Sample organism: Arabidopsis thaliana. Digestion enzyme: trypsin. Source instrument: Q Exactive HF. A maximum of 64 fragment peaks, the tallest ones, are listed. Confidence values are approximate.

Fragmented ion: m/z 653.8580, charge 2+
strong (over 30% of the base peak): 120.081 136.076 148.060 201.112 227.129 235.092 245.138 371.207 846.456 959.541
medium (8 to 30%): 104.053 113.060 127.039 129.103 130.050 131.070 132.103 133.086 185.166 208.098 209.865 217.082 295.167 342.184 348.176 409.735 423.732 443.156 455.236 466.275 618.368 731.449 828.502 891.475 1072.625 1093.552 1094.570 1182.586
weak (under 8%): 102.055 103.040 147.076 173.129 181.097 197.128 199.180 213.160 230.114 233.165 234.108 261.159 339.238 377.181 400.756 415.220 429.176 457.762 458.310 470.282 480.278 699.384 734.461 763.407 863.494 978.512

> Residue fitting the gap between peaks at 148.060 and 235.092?
It works out to 87.032, which fits serine (S) (residue mass 87.032).

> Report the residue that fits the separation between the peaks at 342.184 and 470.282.
The residue mass of lysine (K) is 128.095, which matches the gap of 128.098.

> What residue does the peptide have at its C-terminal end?
E, that is, glutamate.

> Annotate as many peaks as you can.
102.055 is imm. E | 104.053 is imm. M | 120.081 is imm. F | 130.050 is y1-H2O | 148.060 is y1 | 217.082 is y2-H2O | 235.092 is y2 | 339.238 is int(PIK) | 342.184 is b3 | 348.176 is y3 | 377.181 is int(TQF) | 415.220 is b7-NH3++ | 423.732 is b7++ | 470.282 is b4 | 480.278 is b8++ | 699.384 is b6 | 846.456 is b7 | 959.541 is b8 | 1072.625 is b9

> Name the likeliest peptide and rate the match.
{"MPIKTQFIISE": "high"}

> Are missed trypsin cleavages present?
1 left uncut: after K4.

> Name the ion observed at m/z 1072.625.
m/z 1072.625 is due to b9, that is, the first 9 residues (MPIKTQFII), charge 1+.

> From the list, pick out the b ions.
b3, b4, b6, b7, b8 and b9.

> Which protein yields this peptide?
Large ribosomal subunit protein uL16c (rpl16, P56793), residues 125 to 135.